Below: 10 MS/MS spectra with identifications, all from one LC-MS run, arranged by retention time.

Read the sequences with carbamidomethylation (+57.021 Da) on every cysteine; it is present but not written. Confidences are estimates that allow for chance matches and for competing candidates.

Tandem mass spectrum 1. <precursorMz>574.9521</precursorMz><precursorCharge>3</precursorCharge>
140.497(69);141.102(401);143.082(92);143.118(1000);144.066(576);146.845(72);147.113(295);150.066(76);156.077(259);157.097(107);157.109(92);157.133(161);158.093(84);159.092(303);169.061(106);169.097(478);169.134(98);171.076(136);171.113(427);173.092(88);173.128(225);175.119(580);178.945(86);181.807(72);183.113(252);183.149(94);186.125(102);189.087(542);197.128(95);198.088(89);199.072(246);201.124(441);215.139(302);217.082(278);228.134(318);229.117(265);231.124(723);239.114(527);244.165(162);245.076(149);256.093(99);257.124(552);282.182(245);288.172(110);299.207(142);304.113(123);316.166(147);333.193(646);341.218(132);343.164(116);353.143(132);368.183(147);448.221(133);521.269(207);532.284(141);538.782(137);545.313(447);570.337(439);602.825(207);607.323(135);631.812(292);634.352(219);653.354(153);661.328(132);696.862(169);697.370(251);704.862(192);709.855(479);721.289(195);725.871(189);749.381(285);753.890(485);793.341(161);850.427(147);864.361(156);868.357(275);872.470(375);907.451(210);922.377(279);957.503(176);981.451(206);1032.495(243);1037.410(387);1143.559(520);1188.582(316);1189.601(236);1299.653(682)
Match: DTGGSTDSIYRPNAIR (prob. 0.90)
Intensity explained: 20% | Species: Madurella mycetomatis
Fragment ions:
ion	m/z
y1-H2O	157.109
y1-NH3	158.093
y1	175.119
a2	189.087
b2-H2O	199.072
b2	217.082
b3-H2O	256.093
y9++	545.313
y5	570.337
y10++	602.825
y11++	653.354
y12++	696.862
y12++ isotope	697.370
y14++	753.890
y7-NH3	872.470

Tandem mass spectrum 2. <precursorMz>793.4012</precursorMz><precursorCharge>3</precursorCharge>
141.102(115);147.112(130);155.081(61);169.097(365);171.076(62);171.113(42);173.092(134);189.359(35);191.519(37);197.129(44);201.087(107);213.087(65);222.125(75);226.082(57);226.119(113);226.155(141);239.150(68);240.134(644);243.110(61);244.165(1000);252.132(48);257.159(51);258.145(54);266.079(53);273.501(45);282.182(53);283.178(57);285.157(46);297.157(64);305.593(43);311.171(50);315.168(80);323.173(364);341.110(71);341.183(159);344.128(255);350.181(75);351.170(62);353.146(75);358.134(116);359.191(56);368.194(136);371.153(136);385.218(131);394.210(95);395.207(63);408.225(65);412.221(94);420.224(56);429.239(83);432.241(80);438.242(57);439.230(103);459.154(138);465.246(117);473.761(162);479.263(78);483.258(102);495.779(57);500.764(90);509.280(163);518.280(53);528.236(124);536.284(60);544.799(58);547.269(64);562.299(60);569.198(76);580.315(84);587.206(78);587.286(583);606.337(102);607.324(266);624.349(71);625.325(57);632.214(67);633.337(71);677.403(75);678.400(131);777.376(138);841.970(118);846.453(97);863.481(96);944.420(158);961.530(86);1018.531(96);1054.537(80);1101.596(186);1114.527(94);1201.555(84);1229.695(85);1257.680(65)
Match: QKQPAAPAATAAASGLNQDPMDPK (prob. 0.90)
Intensity explained: 66% | Species: Madurella mycetomatis
Fragment ions:
ion	m/z
int PA-CO	141.102
y1	147.112
int AT-H2O	155.081
int PA	169.097
int GL	171.113
int AT	173.092
int DP	213.087
int QP	226.119
y2-H2O	226.155
b2-H2O	239.150
b2-NH3	240.134
int NQ	243.110
y2	244.165
b2	257.159
int SGL	258.145
int GLN	285.157
int QPA	297.157
int AAPA	311.171
int AATA	315.168
y3-H2O	341.183
int DPM	344.128
int NQD	358.134
y3	359.191
b3-NH3	368.194
b3	385.218
int PAAPA	408.225
int PAATA	412.221
b9++	432.241
int DPMD	459.154
b4-NH3	465.246
b10-H2O++	473.761
int PAAPAA	479.263
int PAATAA	483.258
b11-H2O++	509.280
b11++	518.280
b5-NH3	536.284
b12-H2O++	544.799
b13-H2O++	580.315
y5	587.286
b6-H2O	606.337
b6-NH3	607.324
b6	624.349
b9-NH3	846.453
b9	863.481
y8	944.420
b11-NH3	1018.531
y10	1114.527
y11	1201.555

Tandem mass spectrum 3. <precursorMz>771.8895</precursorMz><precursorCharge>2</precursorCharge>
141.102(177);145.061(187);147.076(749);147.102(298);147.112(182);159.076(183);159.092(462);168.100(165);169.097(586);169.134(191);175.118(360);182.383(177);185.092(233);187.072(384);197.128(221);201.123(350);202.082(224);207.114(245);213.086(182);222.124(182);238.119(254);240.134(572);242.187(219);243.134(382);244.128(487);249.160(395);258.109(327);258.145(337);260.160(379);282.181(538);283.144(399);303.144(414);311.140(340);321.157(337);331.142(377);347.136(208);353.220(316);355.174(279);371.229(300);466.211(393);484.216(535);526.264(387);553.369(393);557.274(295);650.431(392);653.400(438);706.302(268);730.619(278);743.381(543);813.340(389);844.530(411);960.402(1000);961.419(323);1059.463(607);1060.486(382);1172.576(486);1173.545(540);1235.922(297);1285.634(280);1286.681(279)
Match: EKLLVFGDDYTSR (prob. 0.90)
Intensity explained: 23% | Species: Madurella mycetomatis
Fragment ions:
ion	m/z
y1	175.118
b2-H2O	240.134
b2	258.145
b3-H2O	353.220
b3	371.229
y4	526.264
y7	813.340
y8	960.402
y9	1059.463
y10	1172.576
y11	1285.634

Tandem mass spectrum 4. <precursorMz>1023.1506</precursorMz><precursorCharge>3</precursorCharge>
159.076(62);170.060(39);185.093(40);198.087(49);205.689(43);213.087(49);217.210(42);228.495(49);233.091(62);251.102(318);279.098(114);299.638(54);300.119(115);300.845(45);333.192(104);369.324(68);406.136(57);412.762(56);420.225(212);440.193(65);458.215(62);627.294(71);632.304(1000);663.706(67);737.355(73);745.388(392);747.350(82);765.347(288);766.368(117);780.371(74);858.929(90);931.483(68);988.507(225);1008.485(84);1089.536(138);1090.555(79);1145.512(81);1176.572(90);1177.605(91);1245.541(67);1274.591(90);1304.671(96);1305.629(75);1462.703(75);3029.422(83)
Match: DYGTATRPPGEQTSGSGTGASTGSVLPDSWK (prob. 0.90)
Intensity explained: 71% | Species: Madurella mycetomatis
Fragment ions:
ion	m/z
int GT	159.076
int PD-CO	185.093
int PD	213.087
a2	251.102
b2	279.098
int PDS	300.119
y2	333.192
y3	420.225
y5	632.304
a7	737.355
y6	745.388
b7-H2O	747.350
b7	765.347
y16-H2O++	766.368
y8	931.483
y9	988.507
y10	1089.536
b11	1145.512
y11	1176.572
y13	1304.671
y15	1462.703

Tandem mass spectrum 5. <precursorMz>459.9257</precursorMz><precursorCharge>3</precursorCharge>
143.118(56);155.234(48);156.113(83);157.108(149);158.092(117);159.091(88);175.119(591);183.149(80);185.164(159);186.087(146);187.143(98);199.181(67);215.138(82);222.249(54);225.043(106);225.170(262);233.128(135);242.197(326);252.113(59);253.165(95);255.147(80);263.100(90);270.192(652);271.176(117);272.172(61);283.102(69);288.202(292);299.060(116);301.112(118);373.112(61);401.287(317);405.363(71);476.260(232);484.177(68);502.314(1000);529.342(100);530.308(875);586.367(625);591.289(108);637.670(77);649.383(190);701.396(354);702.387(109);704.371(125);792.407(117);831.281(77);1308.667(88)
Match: RIPYFDGQILR (prob. 0.99)
Intensity explained: 68% | Species: Madurella mycetomatis
Fragment ions:
ion	m/z
y1-H2O	157.108
y1-NH3	158.092
y1	175.119
int GQ	186.087
a2	242.197
b2-NH3	253.165
int FD	263.100
b2	270.192
y2-NH3	271.176
y2	288.202
int DGQ	301.112
y3	401.287
a4	502.314
y4	529.342
b4	530.308
y5	586.367
y6	701.396
b6	792.407

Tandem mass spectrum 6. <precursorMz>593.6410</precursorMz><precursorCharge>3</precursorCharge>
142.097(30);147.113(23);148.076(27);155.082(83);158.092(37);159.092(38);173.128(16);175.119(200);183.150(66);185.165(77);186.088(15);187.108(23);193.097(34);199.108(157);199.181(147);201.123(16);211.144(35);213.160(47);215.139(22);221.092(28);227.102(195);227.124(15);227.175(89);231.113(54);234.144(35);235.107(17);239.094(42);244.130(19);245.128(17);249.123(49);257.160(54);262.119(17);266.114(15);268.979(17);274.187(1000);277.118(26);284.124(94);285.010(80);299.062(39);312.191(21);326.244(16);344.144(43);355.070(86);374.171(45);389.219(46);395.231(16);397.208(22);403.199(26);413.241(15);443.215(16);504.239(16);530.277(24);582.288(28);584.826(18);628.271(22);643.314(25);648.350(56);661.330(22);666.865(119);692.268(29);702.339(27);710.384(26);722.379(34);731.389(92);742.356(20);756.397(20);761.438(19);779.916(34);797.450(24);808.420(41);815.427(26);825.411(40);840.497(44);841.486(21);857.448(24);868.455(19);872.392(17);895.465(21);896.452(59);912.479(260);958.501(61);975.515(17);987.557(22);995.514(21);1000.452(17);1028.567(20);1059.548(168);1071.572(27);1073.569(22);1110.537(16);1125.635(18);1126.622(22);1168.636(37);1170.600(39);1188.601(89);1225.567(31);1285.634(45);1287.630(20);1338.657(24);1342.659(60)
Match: YGPEFPLTTIRDDVR (prob. 0.99)
Intensity explained: 40% | Species: Madurella mycetomatis
Fragment ions:
ion	m/z
y1-NH3	158.092
y1	175.119
a2	193.097
b2	221.092
y2-NH3	257.160
int GPE-H2O	266.114
y2	274.187
int GPE	284.124
int PLT	312.191
int PEF	374.171
y3	389.219
int PLTT	413.241
y4	504.239
y10-NH3++	584.826
y5-NH3	643.314
y11++	666.865
y12-H2O++	722.379
y12++	731.389
y6-NH3	756.397
y13++	779.916
y14++	808.420
y7-NH3	857.448
y8-NH3	958.501
y8	975.515
y9-NH3	1071.572
y10-NH3	1168.636
Another precursor seems to contribute: LLVILDDVADKNAYSK/3 at m/z 593.00, with y1 147.113, b2 227.175, y2 234.144, b3 326.244, y3 397.208, y5 582.288, y6 710.384, y7 825.411, y8 896.452, y9 995.514, y10 1110.537, y11 1225.567, y12 1338.657

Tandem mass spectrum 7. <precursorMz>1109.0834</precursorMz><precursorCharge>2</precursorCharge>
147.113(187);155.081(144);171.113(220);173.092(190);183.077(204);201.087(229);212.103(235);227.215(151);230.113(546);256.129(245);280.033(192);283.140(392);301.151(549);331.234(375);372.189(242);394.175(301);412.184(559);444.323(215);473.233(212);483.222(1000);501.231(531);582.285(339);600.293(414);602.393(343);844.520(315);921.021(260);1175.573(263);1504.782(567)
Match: EATQAVIGATSSAADLESAILAK (prob. 0.90)
Intensity explained: 83% | Species: Madurella mycetomatis
Fragment ions:
ion	m/z
y1	147.113
int AV	171.113
a2	173.092
b2-H2O	183.077
b2	201.087
int TQ-H2O	212.103
int TQ	230.113
int ATQ-H2O	283.140
int ATQ	301.151
y3	331.234
int ATQA	372.189
b4-H2O	412.184
y4	444.323
a5	473.233
b5-H2O	483.222
b5	501.231
b6-H2O	582.285
b6	600.293
y6	602.393
y8	844.520
y16	1504.782

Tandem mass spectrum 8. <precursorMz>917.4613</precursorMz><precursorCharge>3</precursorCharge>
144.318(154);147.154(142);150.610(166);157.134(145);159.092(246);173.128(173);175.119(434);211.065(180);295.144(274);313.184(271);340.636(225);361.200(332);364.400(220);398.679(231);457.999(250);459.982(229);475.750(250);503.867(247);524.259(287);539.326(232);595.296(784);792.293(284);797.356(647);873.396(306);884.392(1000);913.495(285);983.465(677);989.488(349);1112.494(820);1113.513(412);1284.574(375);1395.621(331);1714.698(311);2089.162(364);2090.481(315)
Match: IGTSVNLLDPNTLQTAEVSSDAYWR (prob. 0.90)
Intensity explained: 52% | Species: Madurella mycetomatis
Fragment ions:
ion	m/z
imm. W	159.092
y1	175.119
y2	361.200
y3	524.259
y4	595.296
y6	797.356
y7	884.392
b9	913.495
y8	983.465
y9	1112.494
y11	1284.574
y12-NH3	1395.621

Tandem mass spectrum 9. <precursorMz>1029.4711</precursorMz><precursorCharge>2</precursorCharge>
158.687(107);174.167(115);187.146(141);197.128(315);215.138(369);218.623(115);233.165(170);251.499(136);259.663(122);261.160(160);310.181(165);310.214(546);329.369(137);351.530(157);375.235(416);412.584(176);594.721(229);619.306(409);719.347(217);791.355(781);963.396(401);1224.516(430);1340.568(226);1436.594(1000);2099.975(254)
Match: LTLFFPDNFGDGDEDVTR (prob. 0.90)
Intensity explained: 70% | Species: Madurella mycetomatis
Fragment ions:
ion	m/z
a2	187.146
b2-H2O	197.128
b2	215.138
int LF-CO	233.165
int LF	261.160
b3-H2O	310.214
y3	375.235
y5	619.306
y7	791.355
y9	963.396
y11	1224.516
y13	1436.594

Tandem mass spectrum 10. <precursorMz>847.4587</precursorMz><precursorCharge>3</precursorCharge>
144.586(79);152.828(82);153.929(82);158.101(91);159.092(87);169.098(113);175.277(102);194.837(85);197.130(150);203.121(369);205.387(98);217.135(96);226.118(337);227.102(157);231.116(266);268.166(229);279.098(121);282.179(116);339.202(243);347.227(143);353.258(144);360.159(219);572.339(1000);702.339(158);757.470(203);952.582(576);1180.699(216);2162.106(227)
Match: MVEISPALAAYDVVEPVALPQLSK (prob. 0.90)
Intensity explained: 73% | Species: Madurella mycetomatis
Fragment ions:
ion	m/z
int PA	169.098
int PV	197.130
a2	203.121
int PQ	226.118
int EP	227.102
b2	231.116
int PVA	268.166
int YD	279.098
int PAL	282.179
int LPQ	339.202
y3	347.227
b3	360.159
y5	572.339
y9	952.582
y11	1180.699

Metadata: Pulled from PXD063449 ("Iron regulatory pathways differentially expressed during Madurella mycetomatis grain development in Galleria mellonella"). The sample was sourced from Madurella mycetomatis. Experimental condition: strain: MM55; material: mycelia; treatment: iron limitation; time: 7 days; medium: iron-deplete yeast nitrogen base with glucose and glutamine, pH 6.5; extract: SDS lysate, FASP tryptic digest. Enzyme: trypsin. Which instrument and fragmentation? Q Exactive and HCD.